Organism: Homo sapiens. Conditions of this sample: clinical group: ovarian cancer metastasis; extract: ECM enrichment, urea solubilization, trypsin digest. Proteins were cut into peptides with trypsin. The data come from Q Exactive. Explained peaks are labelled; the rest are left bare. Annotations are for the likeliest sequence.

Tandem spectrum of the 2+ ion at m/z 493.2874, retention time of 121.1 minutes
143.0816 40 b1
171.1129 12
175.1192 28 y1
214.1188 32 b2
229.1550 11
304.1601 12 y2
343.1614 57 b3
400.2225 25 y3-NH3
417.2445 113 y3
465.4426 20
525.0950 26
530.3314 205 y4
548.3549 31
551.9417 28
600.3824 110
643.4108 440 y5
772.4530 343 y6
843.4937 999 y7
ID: (carb)-VAELLLER
Confidence: 90%
PTMs: carbamylation on the N-terminus | Elemental formula: C43H76N12O14 | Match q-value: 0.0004 | Neutral mass: 984.560 Da | Residues whose order the peaks leave open: none